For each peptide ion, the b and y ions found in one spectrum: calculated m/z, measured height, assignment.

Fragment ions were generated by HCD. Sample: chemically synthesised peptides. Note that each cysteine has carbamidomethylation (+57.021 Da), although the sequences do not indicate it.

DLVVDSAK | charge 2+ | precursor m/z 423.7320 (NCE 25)
147.113	3	y1
218.150	2	y2
229.118	48	b2
305.182	8	y3
309.676	5	y6^2
328.187	7	b3
366.219	1	y7^2
420.209	14	y4
519.277	63	y5
618.346	100	y6

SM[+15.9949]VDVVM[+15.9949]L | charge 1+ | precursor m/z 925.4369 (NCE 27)
235.075	33	b2
279.137	34	y2
334.143	20	b3
378.206	44	y3
449.170	71	b4
477.274	8	y4
548.238	100	b5
592.301	6	y5
647.307	51	b6
691.370	7	y6
794.342	22	b7

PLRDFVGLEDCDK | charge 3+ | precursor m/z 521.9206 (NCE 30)
147.113	6	y1
241.640	23	b4^2
262.140	8	y2
315.174	33	b5^2
364.708	8	b6^2
367.245	3	b3
390.166	6	y6^2
393.219	7	b7^2
422.170	26	y3
482.272	21	b4
514.282	2	b9^2
537.197	43	y4
571.796	1	b10^2
629.341	73	b5
666.240	87	y5
677.309	8	y11^2
728.409	24	b6
733.851	22	y12^2
779.324	21	y6
785.430	73	b7
836.345	100	y7
898.515	10	b8
935.414	4	y8
1082.482	2	y9

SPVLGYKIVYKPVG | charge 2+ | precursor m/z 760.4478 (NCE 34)
175.108	6	y2
185.092	28	b2
272.160	100	y3
284.160	51	b3
397.245	12	b4
400.255	14	y4
454.266	12	b5
563.319	4	y5
617.329	12	b6
618.871	3	y11^2
662.387	3	y6
668.405	1	y12^2
673.398	6	b12^2
716.932	2	y13^2
722.932	1	b13^2
745.424	9	b7
775.471	3	y7
858.508	17	b8
903.566	3	y8
957.577	16	b9
1066.630	2	y9
1120.640	10	b10
1123.651	6	y10
1236.735	3	y11
1248.735	6	b11

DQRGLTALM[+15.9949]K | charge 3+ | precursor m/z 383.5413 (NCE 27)
147.113	25	y1
200.601	14	b3^2
204.120	4	y3^2
229.111	11	b4^2
239.638	7	y4^2
244.093	9	b2
285.653	1	b5^2
290.162	19	y5^2
294.148	62	y2
336.177	12	b6^2
400.194	9	b3
407.232	99	y3
453.266	21	y8^2
457.215	60	b4
478.269	100	y4
501.755	2	b9^2
517.295	9	y9^2
570.299	66	b5
579.317	66	y5
671.347	13	b6
742.384	6	b7

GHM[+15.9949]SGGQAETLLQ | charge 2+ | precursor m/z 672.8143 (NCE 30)
147.076	100	y1
195.088	3	b2
260.160	64	y2
342.123	5	b3
371.650	4	b8^2
373.245	4	y3
429.155	3	b4
436.172	11	b9^2
474.292	3	y4
486.696	27	b10^2
543.238	12	b11^2
599.780	3	b12^2
671.257	11	b7
742.294	11	b8
871.336	15	b9
972.384	23	b10
1085.468	41	b11
1198.552	23	b12

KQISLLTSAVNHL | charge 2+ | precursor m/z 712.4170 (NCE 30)
132.102	8	y1
257.161	36	b2
269.161	84	y2
370.245	67	b3
383.204	67	y3
457.277	26	b4
482.272	24	y4
553.309	26	y5
570.361	49	b5
640.341	43	y6
646.870	53	b12^2
648.370	7	y12^2
683.445	38	b6
741.389	83	y7
784.493	14	b7
854.473	75	y8
871.525	11	b8
942.562	18	b9
967.557	33	y9
1041.630	26	b10
1054.589	100	y10
1155.673	43	b11
1167.673	100	y11
1295.732	22	y12